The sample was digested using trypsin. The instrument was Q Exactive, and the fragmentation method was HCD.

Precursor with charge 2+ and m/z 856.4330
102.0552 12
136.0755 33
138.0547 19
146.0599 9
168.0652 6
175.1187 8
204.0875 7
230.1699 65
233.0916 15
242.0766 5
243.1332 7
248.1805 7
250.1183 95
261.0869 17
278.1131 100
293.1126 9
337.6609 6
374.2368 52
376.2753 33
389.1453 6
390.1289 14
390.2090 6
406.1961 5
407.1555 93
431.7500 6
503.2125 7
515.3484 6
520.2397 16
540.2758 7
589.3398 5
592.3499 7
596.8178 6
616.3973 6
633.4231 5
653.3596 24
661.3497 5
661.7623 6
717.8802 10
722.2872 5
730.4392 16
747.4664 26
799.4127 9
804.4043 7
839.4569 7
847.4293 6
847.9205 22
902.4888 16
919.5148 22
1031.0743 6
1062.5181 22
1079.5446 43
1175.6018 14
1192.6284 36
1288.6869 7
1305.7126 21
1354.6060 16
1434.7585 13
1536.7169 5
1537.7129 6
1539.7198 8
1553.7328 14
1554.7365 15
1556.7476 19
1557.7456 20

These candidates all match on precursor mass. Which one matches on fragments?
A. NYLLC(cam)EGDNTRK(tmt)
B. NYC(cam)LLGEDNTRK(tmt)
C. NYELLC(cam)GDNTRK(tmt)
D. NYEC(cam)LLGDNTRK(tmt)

C, i.e. NYELLC(cam)GDNTRK(tmt). The matched b and y ions number 9 for A, 7 for B, 16 for C and 11 for D.

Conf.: 0.99
Peak identities: 102.0552 (E immonium); 136.0755 (Y immonium); 230.1699 (cleaved tag); 243.1332 (int EL); 250.1183 (a2); 261.0869 (b2-NH3); 278.1131 (b2); 293.1126 (int YE); 376.2753 (y1); 389.1453 (b3-H2O); 390.1289 (b3-NH3); 406.1961 (int YEL); 407.1555 (b3); 503.2125 (b4-NH3); 515.3484 (y2-NH3); 520.2397 (b4); 540.2758 (y7²⁺); 596.8178 (y8²⁺); 616.3973 (y3-NH3); 633.4231 (y3); 653.3596 (y9²⁺); 717.8802 (y10²⁺); 730.4392 (y4-NH3); 747.4664 (y4); 799.4127 (y11²⁺); 847.4293 (precursor-H2O²⁺); 847.9205 (precursor-NH3²⁺); 902.4888 (y6-NH3); 919.5148 (y6); 1062.5181 (y7-NH3); 1079.5446 (y7); 1175.6018 (y8-NH3); 1192.6284 (y8); 1288.6869 (y9-NH3); 1305.7126 (y9); 1434.7585 (y10)